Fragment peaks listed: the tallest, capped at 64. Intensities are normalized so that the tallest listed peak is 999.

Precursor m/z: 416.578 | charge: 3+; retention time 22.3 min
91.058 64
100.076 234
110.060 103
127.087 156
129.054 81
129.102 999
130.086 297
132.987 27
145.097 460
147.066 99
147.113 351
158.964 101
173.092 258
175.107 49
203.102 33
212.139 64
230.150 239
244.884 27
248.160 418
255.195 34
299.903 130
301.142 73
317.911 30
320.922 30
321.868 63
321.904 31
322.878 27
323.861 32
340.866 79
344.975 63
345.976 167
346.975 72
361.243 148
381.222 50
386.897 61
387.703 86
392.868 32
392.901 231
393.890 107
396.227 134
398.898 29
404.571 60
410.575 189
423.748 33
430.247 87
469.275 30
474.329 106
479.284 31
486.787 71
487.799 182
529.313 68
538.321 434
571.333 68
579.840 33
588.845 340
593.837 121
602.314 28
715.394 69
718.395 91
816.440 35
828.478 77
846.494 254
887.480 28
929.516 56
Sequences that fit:
- ATTKKEDIITK (99%)
Chemical formula: C54H98N14O19
Calculated mass: 1246.7133 Da
Explained intensity: 66%
Bond coverage: 9 of 10
Fragment assignments:
147.113,y1
248.160,y2
361.243,y3
474.329,y4
718.395,y6
846.494,y7
423.748,y7 2+
487.799,y8 2+
538.321,y9 2+
588.845,y10 2+
392.901,y10 3+
173.092,b2
387.703,b7 2+
887.480,b8
129.102,y1-H2O
130.086,y1-NH3
230.150,y2-H2O
828.478,y7-H2O
479.284,y8-NH3 2+
529.313,y9-H2O 2+
579.840,y10-H2O 2+
145.097,a2
410.575,p-H2O 3+
175.107,int(TT-CO)
203.102,int(TT)

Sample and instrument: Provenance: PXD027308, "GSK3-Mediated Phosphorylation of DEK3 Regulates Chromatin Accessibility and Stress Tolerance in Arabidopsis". The sample was prepared from Arabidopsis thaliana. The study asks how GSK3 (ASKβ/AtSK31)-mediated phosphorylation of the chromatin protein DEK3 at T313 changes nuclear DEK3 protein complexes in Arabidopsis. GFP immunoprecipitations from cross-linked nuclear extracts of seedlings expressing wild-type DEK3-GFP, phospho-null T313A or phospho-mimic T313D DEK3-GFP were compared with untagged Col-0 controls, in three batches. The digest was prepared with trypsin. Fragment spectra were generated by HCD and measured on Q Exactive.